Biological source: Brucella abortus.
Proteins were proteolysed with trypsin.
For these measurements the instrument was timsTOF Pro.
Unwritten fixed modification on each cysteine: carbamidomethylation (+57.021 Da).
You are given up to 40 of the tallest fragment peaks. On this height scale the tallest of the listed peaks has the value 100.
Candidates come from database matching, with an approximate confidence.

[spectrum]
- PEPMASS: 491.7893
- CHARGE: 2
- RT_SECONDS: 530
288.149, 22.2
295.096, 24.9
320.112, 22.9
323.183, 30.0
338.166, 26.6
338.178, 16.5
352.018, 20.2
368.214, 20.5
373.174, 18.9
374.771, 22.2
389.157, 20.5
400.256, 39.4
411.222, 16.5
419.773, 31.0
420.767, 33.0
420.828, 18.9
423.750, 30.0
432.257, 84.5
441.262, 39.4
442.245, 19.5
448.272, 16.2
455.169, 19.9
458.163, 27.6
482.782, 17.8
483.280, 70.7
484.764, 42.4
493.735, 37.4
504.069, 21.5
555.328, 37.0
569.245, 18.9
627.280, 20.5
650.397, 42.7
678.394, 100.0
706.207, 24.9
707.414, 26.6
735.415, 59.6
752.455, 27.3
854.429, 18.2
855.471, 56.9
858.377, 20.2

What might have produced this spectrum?
  KGELLHGKT, probable, 95%

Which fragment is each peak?
- b6, 678.39
- b8 2+, 432.26
- p-NH3 2+, 483.28
- b7, 735.42
- y6-H2O, 650.40
- y5, 555.33
- int HGK, 323.18
- b8-NH3 2+, 423.75
- b7 2+, 368.21
- y4, 442.25
- p-H2O 2+, 482.78
- b4-NH3, 411.22

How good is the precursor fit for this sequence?
The deviation from the calculated m/z of 491.7876 is +3.4 ppm.

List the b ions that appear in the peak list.
b6, b7 and b8.

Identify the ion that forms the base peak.
m/z 678.394 is assigned as b6, that is, the first 6 residues (KGELLH), charge 1+.